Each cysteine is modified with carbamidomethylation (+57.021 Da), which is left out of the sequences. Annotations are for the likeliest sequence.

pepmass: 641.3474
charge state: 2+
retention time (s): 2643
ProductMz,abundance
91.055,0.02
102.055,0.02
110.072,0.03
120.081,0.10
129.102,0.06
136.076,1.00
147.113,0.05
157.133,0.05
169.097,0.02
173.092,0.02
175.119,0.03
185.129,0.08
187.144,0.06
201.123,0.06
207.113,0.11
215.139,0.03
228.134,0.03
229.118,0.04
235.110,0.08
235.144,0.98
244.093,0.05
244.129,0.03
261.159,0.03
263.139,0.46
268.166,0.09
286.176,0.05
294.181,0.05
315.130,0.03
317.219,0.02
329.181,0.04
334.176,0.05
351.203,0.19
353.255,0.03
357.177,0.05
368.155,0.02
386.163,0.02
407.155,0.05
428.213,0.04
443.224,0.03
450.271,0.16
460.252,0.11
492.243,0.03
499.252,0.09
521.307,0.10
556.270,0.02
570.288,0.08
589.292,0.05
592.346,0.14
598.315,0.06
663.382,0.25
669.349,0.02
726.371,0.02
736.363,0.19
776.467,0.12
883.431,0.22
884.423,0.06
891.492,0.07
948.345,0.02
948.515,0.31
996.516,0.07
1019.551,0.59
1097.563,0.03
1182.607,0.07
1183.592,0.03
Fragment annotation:
136.076	imm Y
235.144	a2+
1019.551	y11+
263.139	b2+
948.515	y10+
663.382	y7+
351.203	y3+
450.271	y4+
592.346	y6+
776.467	y8+
207.113	YA-CO internal
521.307	y5+
120.081	imm F
185.129	IA internal
235.110	YA internal
891.492	y9+
1182.607	y12+
129.102	y1-H2O+
201.123	DI-CO internal
157.133	IA-CO internal
147.113	y1+
407.155	YAGD internal
334.176	b3+
294.181	y2+
357.177	AGDI internal
244.093	AGD internal
229.118	DI internal
228.134	AVG internal
Putative IDs:
1. VYAGDIAAAVGFK, firm
Molecular formula: C60H92N14O17 | Calculated monoisotopic mass: 1280.6765 Da | Backbone bonds with an ion: 12 of 12 | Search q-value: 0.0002

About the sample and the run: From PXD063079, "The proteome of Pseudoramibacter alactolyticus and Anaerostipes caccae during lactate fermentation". The study covers Anaerostipes caccae and Pseudoramibacter alactolyticus. Sample details: material: cells; time: mid-exponential phase. The protease used was trypsin. Instrument: Q Exactive, HCD.